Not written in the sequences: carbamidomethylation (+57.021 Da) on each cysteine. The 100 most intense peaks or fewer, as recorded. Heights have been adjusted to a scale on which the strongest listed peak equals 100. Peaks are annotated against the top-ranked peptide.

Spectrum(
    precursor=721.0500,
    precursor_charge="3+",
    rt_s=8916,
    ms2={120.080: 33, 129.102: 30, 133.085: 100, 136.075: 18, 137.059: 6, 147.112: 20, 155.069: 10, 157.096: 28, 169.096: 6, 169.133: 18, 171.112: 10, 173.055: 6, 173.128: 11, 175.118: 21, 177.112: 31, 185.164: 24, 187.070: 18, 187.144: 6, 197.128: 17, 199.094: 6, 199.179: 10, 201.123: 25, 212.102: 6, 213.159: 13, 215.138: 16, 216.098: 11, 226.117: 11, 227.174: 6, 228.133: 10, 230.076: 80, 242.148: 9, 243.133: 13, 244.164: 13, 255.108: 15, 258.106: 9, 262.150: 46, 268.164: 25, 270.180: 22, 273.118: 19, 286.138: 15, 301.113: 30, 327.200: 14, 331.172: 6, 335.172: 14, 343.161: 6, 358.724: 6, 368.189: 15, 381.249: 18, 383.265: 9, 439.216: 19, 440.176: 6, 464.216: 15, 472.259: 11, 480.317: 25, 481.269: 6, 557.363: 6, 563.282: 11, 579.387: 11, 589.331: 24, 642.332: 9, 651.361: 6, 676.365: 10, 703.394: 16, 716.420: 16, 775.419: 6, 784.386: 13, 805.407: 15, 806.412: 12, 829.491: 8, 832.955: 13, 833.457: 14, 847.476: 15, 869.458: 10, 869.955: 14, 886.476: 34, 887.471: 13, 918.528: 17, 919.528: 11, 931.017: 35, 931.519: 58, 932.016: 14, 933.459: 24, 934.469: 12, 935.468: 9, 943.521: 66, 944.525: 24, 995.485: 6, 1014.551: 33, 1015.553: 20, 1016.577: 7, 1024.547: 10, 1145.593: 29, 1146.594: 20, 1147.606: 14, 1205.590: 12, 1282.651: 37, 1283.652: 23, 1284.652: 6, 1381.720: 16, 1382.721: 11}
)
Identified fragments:
y1+	175.118
y2+	262.150
y5+	589.331
y7+	775.419
y9+	943.521
y9++	472.259
y10+	1014.551
y11+	1145.593
y12+	1282.651
y13+	1381.720
y16++	832.955
y18++	931.017
b2+	230.076
b3+	301.113
a3+	273.118
internal APV	268.164
internal PVAL	381.249
internal VALV	383.265
internal PVALV	480.317
internal PVALVV	579.387
y16++ M+1	833.457
y18++ M+1	931.519
y18++ M+2	932.016
y9+ M+1	944.525
y10+ M+1	1015.553
y11+ M+1	1146.594
y11+ M+2	1147.606
y12+ M+1	1283.652
y12+ M+2	1284.652
y13+ M+1	1382.721
Likeliest peptide: [Carbamyl]-ADAPVALVVHMAPASVLVDSR
Certainty: very strong
Calculated monoisotopic mass: 2160.1361 Da
Precursor mass error: -3.7 ppm
Bond coverage: 12 of 20
Protein's organism: Homo sapiens
Measured neutral mass: 2160.128 Da
Order not fixed by the main ion series: A1-D2, P4-V5, A6-V8, P13-A14, S15-V16, L17-D19

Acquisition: The sample originates from Homo sapiens. The sample: run type: fraction series; strain: HEK293; material: cells; dose: 1 mg peptide; fraction: 01. Protease for the digest: trypsin. Which fragmentation method? HCD.